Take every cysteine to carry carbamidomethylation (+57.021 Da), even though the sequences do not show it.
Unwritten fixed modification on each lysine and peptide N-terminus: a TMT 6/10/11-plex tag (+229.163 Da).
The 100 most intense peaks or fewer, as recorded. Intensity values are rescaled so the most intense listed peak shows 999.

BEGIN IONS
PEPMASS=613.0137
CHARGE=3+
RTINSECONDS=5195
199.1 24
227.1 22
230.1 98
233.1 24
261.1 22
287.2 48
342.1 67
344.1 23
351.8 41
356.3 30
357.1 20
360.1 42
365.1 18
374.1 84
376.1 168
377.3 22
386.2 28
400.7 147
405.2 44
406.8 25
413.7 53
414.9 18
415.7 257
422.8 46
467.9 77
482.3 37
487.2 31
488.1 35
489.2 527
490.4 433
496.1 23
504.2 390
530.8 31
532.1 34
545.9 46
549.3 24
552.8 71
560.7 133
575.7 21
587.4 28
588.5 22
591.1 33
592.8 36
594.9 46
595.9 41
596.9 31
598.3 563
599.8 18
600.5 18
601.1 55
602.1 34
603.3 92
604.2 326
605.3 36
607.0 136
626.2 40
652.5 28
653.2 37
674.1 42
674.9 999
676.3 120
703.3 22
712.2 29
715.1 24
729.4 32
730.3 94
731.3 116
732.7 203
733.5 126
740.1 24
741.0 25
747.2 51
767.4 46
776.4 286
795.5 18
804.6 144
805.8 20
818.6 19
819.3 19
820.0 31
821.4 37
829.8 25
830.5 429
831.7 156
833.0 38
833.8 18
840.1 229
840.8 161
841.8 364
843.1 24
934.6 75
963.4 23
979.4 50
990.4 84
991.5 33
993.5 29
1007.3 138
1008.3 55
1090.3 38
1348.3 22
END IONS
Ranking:
  RYPTPYPEDLK (near certain)
Molecular formula: C80[13C]8H135N17[15N]2O23; Calculated mass: 1836.0187 Da; Precursor error: +0.3 ppm; Intensity explained: 47%; Cleavages seen: 9 of 10; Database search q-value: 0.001; Precursor neutral mass: 1836.019 Da
Peak annotations:
y1+	376.1
y2+	489.2
y3+	604.2
y4+	733.5
y5+	830.5
y5++	415.7
y6+	993.5
b1+	386.2
b2+	549.3
b4+	747.2
b4++	374.1
b5++	422.8
b6+	1007.3
b6++	504.2
b7++	552.8
b9++	674.9
b10++	731.3
b4-H2O+	729.4
b4-NH3+	730.3
b6-NH3+	990.4
parent-H2O+++	607.0
y1+ isotope	377.3
y3+ isotope	605.3
y5+ isotope	831.7
b6-NH3+ isotope	991.5
b6+ isotope	1008.3

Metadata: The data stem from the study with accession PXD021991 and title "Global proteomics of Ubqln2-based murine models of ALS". Species in the dataset: Homo sapiens and Mus musculus. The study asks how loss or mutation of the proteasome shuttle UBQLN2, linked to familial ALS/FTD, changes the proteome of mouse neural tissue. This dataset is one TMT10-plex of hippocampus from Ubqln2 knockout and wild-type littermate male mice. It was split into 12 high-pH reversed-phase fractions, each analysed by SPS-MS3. Digestion: trypsin. Frag. method: CID. Fragment masses are of low resolution, good to about 0.5 m/z.